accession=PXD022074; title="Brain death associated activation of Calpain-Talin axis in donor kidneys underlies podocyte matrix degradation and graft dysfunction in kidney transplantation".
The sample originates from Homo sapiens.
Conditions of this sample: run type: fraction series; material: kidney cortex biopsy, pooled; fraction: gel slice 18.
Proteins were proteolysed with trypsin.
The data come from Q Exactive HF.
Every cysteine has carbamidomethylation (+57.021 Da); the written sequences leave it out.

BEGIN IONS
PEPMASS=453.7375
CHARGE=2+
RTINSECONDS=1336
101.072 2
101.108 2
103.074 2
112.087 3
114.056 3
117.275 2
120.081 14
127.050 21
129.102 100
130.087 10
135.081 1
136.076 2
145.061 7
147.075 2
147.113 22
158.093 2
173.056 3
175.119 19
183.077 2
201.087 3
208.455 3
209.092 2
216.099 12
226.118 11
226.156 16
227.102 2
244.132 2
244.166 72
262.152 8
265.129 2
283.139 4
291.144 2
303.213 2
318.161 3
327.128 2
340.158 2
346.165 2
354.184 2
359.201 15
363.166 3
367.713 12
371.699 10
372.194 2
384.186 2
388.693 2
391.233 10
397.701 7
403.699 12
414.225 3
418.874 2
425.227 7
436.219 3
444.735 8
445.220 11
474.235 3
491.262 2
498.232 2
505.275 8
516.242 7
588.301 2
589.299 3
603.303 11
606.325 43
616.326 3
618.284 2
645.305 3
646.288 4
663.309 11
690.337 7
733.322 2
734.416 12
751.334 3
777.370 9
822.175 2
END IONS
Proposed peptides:
1. GDKTNFPK - 0.99
Chemical formula: C40H63N11O13; Calculated monoisotopic mass: 905.4607 Da; Mass error: -0.3 ppm; Explained intensity: 69%; Order not shown by the fragments: none
Peak assignments:
- K immonium, 101.11
- F immonium, 120.08
- y1-H2O, 129.10
- y1-NH3, 130.09
- a2, 145.06
- y1, 147.11
- b2, 173.06
- int TN, 216.10
- y2-H2O, 226.16
- y2, 244.17
- b3-H2O, 283.14
- y6-NH3(2+), 359.20
- int TNF, 363.17
- y6(2+), 367.71
- b4-H2O, 384.19
- y3, 391.23
- y7(2+), 425.23
- precursor-H2O(2+), 444.74
- precursor-NH3(2+), 445.22
- int KTNF, 491.26
- b5-H2O, 498.23
- y4, 505.28
- b5, 516.24
- y5-NH3, 589.30
- y5, 606.33
- b6-H2O, 645.31
- b6-NH3, 646.29
- b6, 663.31
- y6, 734.42